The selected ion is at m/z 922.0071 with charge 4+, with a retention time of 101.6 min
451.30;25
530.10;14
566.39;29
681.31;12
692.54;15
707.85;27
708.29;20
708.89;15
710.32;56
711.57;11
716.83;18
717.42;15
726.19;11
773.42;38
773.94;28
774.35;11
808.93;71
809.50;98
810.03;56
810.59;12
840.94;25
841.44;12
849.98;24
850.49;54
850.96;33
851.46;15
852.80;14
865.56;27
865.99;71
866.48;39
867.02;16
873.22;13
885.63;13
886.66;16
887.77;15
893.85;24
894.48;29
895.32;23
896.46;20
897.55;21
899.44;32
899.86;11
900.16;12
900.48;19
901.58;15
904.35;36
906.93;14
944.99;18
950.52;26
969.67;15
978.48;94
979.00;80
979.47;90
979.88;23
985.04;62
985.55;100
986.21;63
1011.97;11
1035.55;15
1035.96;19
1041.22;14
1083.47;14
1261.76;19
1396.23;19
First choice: [+304.2071]-IVTLGQGSAETAIALGTVPVGVESYAWGSDK[+304.2071]
ID confidence: probable, 90%
Lower-ranked matches: none in contention
Modifications: a TMTpro tag on the N-terminus and a TMTpro tag on K31
Elemental formula: C153[13C]14H268N36[15N]4O52
Matched intensity: 24%
Bonds covered: 8 of 30
Precursor neutral mass: 3683.999 Da
Peak annotations: 451.30 y1; 566.39 y2; 710.32 y4; 849.98 y13^2+; 865.99 b15^2+; 894.48 b16^2+; 899.44 y14^2+ or b6-NH3; 944.99 b17^2+; 978.48 y16^2+; 985.04 b18-H2O^2+; 1035.55 y17^2+

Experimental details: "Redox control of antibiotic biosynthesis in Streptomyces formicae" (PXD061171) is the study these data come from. The specimen is from Streptomyces formicae. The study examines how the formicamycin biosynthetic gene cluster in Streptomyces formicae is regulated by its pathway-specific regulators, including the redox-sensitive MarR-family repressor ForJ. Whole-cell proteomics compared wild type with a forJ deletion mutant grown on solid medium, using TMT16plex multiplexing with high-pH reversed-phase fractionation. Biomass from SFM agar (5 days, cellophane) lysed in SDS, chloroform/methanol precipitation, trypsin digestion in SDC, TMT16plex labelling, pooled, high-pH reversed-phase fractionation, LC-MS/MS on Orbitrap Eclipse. The protein sample was treated with trypsin for digestion. Tandem mass spectra were obtained on Orbitrap Eclipse by means of CID fragmentation. Fragment m/z values are accurate only to about 0.5.